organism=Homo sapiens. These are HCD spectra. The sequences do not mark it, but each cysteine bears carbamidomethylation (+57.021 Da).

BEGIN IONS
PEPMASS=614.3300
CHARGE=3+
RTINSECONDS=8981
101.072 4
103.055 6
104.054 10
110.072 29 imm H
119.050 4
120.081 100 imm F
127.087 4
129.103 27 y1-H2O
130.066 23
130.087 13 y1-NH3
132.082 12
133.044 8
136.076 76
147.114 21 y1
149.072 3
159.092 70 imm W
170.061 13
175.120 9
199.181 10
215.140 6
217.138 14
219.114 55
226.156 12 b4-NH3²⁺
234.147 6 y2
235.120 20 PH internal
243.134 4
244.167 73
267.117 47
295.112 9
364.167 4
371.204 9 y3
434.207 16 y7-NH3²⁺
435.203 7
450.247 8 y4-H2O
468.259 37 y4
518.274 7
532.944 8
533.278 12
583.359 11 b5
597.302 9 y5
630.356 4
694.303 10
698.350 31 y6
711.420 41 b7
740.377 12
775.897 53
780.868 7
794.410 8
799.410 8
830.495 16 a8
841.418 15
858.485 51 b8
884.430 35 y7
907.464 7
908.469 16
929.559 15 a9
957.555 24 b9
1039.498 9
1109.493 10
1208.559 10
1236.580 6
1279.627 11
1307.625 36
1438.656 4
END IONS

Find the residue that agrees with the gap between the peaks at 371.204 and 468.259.
The gap amounts to 97.055; the matching residue is proline (P) at residue mass 97.053.

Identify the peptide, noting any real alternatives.
VRLVDAGFVWTEPHSK [very strong]